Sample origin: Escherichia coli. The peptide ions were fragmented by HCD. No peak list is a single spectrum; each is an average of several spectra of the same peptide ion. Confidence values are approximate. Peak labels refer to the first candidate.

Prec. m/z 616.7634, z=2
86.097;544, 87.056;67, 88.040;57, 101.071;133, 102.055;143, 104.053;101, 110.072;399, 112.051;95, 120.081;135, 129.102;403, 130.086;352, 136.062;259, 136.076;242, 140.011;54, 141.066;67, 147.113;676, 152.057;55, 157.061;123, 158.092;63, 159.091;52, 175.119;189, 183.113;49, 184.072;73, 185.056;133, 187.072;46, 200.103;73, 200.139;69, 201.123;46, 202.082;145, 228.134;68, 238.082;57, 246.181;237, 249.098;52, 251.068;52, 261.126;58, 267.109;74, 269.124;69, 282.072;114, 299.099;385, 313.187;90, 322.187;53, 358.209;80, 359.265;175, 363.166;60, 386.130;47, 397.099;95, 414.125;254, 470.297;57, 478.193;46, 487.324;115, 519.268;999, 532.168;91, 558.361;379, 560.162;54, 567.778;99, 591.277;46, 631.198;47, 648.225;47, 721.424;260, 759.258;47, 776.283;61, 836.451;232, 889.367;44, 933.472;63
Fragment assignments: imm L/I = 86.097 | imm N = 87.056 | imm D = 88.040 | imm Q = 101.071 | y(1)-H2O = 129.102 | y(1)-NH3 = 130.086 | imm Y = 136.076 | a(1) = 140.011 | y(1) = 147.113 | b(2)-H3PO4 = 185.056 | internal AQ = 200.103 | y(2) = 246.181 | b(3)-H3PO4 = 299.099 | internal AQL = 313.187 | y(3) = 359.265 | internal YAQ = 363.166 | b(4)-H3PO4 = 414.125 | y(4)-NH3 = 470.297 | internal DYAQ = 478.193 | y(4) = 487.324 | y(5) = 558.361 | precursor-H3PO4++ = 567.778 | b(6)-H3PO4 = 648.225 | y(6) = 721.424 | b(7)-H3PO4 = 776.283 | y(7) = 836.451 | b(8)-H3PO4 = 889.367 | y(8)-NH3 = 933.472
Best candidate: S[Phospho]DNDYAQLVK (confidence 99%)
Chemical formula: C49H78N13O22P | Matched intensity: 56% | Bonds covered: 7 of 9 | Species: Escherichia coli | Stretches of unproven order: S1-N3